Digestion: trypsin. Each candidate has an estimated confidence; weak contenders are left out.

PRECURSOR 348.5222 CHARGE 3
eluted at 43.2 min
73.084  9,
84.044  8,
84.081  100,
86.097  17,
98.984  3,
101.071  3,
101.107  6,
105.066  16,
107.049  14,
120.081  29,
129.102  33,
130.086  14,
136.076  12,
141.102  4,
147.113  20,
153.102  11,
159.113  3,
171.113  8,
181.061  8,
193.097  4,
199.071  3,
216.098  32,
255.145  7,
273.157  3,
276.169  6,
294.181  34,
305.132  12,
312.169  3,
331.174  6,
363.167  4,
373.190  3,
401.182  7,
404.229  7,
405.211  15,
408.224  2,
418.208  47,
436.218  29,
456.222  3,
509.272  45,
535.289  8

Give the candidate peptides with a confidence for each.
KGYSVSQFK (prob. 0.99)

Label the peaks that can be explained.
* 84.04 = Imm-Q-NH3
* 84.08 = Imm-K-NH3
* 101.07 = Imm-Q
* 101.11 = a1
* 120.08 = Imm-F
* 129.10 = y1-H2O
* 130.09 = y1-NH3
* 136.08 = Imm-Y
* 147.11 = y1
* 216.10 = internal-SQ
* 276.17 = y2-H2O
* 294.18 = y2
* 331.17 = b3-H2O
* 363.17 = internal-SQF
* 404.23 = y3-H2O
* 405.21 = y3-NH3
* 408.22 = a4
* 418.21 = b4-H2O
* 436.22 = b4
* 509.27 = y4
* 535.29 = b5

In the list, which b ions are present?
b4 and b5.

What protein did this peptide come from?
Neuraminyllactose-binding hemagglutinin (C2R72_06770, A0A2T6V9P9, Helicobacter pylori), residues 97 to 105 (not unique: other genes encoding it, 32).

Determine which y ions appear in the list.
y1, y2 and y4.

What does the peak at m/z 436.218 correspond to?
The peak at m/z 436.218 is the ion b4, which here means the first 4 residues (KGYS), charge 1+.